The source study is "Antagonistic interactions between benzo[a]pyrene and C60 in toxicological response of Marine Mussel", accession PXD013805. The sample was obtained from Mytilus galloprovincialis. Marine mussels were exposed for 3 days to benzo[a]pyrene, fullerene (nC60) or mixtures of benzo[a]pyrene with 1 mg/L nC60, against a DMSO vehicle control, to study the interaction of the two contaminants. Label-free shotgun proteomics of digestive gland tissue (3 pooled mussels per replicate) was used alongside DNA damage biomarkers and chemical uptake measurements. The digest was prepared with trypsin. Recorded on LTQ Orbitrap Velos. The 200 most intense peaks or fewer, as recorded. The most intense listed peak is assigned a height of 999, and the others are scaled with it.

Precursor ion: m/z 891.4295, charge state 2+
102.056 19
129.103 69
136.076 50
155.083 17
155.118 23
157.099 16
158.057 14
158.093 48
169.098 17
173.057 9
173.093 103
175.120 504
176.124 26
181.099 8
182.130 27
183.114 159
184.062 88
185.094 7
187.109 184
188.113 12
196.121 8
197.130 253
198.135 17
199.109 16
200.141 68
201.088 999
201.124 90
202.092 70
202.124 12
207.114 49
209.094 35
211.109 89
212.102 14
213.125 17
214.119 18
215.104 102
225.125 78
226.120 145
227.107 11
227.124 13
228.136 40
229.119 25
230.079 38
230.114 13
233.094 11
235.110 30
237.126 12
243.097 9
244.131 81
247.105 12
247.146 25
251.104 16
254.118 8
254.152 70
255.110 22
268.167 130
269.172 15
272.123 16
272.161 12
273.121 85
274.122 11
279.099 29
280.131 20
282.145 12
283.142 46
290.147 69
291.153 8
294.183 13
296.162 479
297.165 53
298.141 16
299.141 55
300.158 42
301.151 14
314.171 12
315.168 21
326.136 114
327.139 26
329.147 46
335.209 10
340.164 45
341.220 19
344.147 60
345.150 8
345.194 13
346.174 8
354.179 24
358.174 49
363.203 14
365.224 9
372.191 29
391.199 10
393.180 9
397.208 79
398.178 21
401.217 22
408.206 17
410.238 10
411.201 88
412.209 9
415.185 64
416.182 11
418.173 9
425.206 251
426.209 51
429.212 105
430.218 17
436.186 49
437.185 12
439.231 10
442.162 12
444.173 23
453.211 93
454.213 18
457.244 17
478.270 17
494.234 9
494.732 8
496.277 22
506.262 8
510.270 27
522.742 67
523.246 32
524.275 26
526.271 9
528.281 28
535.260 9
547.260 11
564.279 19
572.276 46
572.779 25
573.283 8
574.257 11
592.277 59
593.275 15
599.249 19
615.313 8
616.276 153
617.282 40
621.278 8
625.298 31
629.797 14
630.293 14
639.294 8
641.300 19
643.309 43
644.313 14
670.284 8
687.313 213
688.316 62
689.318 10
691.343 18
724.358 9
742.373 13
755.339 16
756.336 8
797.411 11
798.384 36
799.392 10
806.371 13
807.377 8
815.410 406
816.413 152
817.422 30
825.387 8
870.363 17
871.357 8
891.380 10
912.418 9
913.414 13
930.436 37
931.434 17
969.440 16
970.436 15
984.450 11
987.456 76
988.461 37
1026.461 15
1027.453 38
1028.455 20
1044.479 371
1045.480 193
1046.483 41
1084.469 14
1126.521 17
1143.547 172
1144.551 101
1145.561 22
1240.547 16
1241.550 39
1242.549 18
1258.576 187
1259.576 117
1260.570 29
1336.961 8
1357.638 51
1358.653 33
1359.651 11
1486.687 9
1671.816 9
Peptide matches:
1) (-17.03)-QIAEVDVGGDKAYYDR: confident, 99%
Modified residues: cyclisation to pyroglutamate on the N-terminus; Calculated mass: 1780.8268 Da; Error: +9.9 ppm; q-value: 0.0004; Neutral mass: 1780.844 Da; Order not shown by the fragments: Q1-I2
Fragment matches: imm. E = 102.056, internal-VG-CO = 129.103, imm. Y = 136.076, internal-VG = 157.099, y(1)-NH3 = 158.093, internal-GD = 173.057, internal-AE-CO = 173.093, y(1) = 175.120, y(1) M+1 = 176.124, internal-VD-CO = 187.109, internal-VD-CO M+1 = 188.113, a(2) = 197.130, a(2) M+1 = 198.135, internal-KA = 200.141, internal-AE = 201.088, internal-EV-CO = 201.124, internal-AE M+1 = 202.092, b(2)-H2O = 207.114, internal-EV-H2O = 211.109, internal-VGG = 214.119, internal-VD = 215.104, b(2) = 225.125, internal-EV = 229.119, internal-GGD = 230.079, internal-AY = 235.110, internal-DK = 244.131, internal-YD-CO = 251.104, a(3) = 268.167, a(3) M+1 = 269.172, internal-DVG = 272.123, y(2)-NH3 = 273.121, y(2)-NH3 M+1 = 274.122, internal-YD = 279.099, internal-AEV-H2O = 282.145, y(2) = 290.147, y(2) M+1 = 291.153, b(3) = 296.162, b(3) M+1 = 297.165, internal-AEV = 300.158, internal-GDK = 301.151, internal-IAE = 314.171, internal-DKA = 315.168, internal-EVD-H2O = 326.136, internal-EVD-H2O M+1 = 327.139, internal-DVGG = 329.147, internal-EVD = 344.147, internal-EVD M+1 = 345.150, internal-GGDK = 358.174, internal-KAY = 363.203, internal-GDKA = 372.191, a(4) = 397.208, internal-AEVD = 415.185, b(4) = 425.206, b(4) M+1 = 426.209, y(3)-NH3 = 436.186, y(3)-NH3 M+1 = 437.185, internal-YYD = 442.162, y(3) = 453.211, y(3) M+1 = 454.213, y(8)²⁺ = 494.234, y(8)²⁺ M+1 = 494.732, a(5) = 496.277, b(5)-H2O = 506.262, y(9)²⁺ = 522.742, y(9)²⁺ M+1 = 523.246, b(5) = 524.275, internal-KAYY = 526.271, y(10)²⁺ = 572.276, y(10)²⁺ M+1 = 572.779, y(10)²⁺ M+2 = 573.283, y(4)-NH3 = 599.249, y(4) = 616.276, y(4) M+1 = 617.282, y(11)-NH3²⁺ = 621.278, y(11)²⁺ = 629.797, y(11)²⁺ M+1 = 630.293, y(5)-NH3 = 670.284, y(5) = 687.313, y(5) M+1 = 688.316, y(5) M+2 = 689.318, y(6)-NH3 = 798.384, y(6)-NH3 M+1 = 799.392, y(6) = 815.410, y(6) M+1 = 816.413, y(6) M+2 = 817.422, y(7)-H2O = 912.418, y(7)-NH3 = 913.414, y(7) = 930.436, y(7) M+1 = 931.434, y(8)-H2O = 969.440, y(8)-H2O M+1 = 970.436, y(8) = 987.456, y(8) M+1 = 988.461, y(9)-H2O = 1026.461, y(9)-NH3 = 1027.453, y(9)-NH3 M+1 = 1028.455, y(9) = 1044.479, y(9) M+1 = 1045.480, y(9) M+2 = 1046.483, y(10)-NH3 = 1126.521, y(10) = 1143.547, y(10) M+1 = 1144.551, y(10) M+2 = 1145.561, y(11)-NH3 = 1241.550, y(11)-NH3 M+1 = 1242.549, y(11) = 1258.576, y(11) M+1 = 1259.576, y(11) M+2 = 1260.570, y(12) = 1357.638, y(12) M+1 = 1358.653, y(12) M+2 = 1359.651, y(13) = 1486.687